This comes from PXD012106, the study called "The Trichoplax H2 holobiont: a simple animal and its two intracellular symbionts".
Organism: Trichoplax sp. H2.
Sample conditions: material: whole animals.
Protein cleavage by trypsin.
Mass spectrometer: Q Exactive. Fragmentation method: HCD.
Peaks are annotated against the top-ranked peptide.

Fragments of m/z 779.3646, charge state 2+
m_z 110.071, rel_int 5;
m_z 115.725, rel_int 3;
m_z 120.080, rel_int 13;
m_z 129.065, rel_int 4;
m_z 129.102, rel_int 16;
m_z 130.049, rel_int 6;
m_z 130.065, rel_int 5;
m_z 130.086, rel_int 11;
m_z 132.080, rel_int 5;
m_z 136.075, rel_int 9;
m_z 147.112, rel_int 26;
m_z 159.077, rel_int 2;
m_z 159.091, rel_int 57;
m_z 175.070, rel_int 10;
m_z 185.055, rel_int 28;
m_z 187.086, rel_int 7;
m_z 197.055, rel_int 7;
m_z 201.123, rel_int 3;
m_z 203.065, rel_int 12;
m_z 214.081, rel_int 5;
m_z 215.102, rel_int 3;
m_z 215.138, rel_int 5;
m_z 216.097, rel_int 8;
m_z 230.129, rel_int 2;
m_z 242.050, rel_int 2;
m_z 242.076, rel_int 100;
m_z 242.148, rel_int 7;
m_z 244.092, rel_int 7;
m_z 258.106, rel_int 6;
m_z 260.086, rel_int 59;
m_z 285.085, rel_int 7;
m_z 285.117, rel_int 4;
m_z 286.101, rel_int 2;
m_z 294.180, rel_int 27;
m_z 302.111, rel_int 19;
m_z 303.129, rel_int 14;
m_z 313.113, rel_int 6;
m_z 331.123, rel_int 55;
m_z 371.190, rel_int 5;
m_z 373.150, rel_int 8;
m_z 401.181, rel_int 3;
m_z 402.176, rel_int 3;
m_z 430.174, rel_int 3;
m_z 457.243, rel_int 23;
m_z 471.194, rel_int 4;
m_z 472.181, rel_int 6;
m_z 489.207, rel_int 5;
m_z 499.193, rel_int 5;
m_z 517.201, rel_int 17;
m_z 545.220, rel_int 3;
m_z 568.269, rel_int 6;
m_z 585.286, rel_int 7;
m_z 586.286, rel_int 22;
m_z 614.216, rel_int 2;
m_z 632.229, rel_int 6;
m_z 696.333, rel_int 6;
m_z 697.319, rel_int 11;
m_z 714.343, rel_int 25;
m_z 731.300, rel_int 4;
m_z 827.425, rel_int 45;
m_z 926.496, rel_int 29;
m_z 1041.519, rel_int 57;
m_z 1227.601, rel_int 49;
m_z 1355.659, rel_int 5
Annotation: 147.112 (y1) | 294.180 (y2) | 457.243 (y3) | 586.286 (y4) | 714.343 (y5) | 827.425 (y6) | 926.496 (y7) | 1041.519 (y8) | 1227.601 (y9) | 1355.659 (y11) | 203.065 (b2) | 260.086 (b3) | 331.123 (b4) | 517.201 (b5) | 632.229 (b6) | 731.300 (b7) | 129.102 (y1-H2O) | 130.086 (y1-NH3) | 568.269 (y4-H2O) | 696.333 (y5-H2O) | 697.319 (y5-NH3) | 185.055 (b2-H2O) | 242.076 (b3-H2O) | 313.113 (b4-H2O) | 499.193 (b5-H2O) | 614.216 (b6-H2O) | 175.070 (a2) | 303.129 (a4) | 489.207 (a5) | 129.065 (int(GA)) | 215.102 (int(DV)) | 216.097 (int(SGA)) | 242.148 (int(LQ)) | 258.106 (int(QE)) | 302.111 (int(WD)) | 371.190 (int(LQE)) | 373.150 (int(AWD)) | 401.181 (int(WDV)) | 402.176 (int(SGAW)) | 120.080 (Imm-F) | 136.075 (Imm-Y) | 159.091 (Imm-W)
Possible peptides: {"DSGAWDVLQEYFK": 0.99}
Calculated monoisotopic mass: 1556.7147 Da
Cleavages seen: 11 of 12
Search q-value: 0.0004